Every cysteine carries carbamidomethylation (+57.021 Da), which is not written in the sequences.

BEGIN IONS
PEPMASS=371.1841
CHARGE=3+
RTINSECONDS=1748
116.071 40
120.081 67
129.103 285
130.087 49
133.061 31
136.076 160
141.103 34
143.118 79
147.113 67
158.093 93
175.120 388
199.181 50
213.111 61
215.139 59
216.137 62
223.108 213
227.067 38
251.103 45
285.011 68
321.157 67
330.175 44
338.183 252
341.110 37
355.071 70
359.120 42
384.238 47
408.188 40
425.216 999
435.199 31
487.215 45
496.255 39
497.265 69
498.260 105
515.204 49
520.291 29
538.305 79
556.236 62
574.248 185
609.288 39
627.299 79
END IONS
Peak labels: 425.216 is y3, 175.120 is y1, 338.183 is y2, 223.108 is int. SY-CO, 574.248 is b6, 136.076 is immonium Y, 158.093 is y1-NH3, 538.305 is y4, 321.157 is y2-NH3, 216.137 is b2, 556.236 is b6-H2O, 213.111 is y3++, 251.103 is int. SY, 359.120 is int. EDGG, 408.188 is y3-NH3, 520.291 is y4-H2O
Top candidate: SKEDGGLSYR (confidence 98%)
Modified residues: none; Elemental formula: C46H74N14O18; Calculated mass: 1110.5306 Da; Mass error: -0.1 ppm; Backbone bonds with an ion: 5 of 9; Precursor neutral mass: 1110.530 Da

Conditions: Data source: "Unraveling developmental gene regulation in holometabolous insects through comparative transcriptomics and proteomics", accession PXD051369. Source organism: Bombyx mori. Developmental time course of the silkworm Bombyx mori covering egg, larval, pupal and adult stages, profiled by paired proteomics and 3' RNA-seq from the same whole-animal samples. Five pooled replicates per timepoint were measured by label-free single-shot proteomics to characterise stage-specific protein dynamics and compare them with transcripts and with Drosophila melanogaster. Protein digestion was performed with trypsin. Tandem mass spectra were obtained on Orbitrap Exploris 480 by means of HCD fragmentation.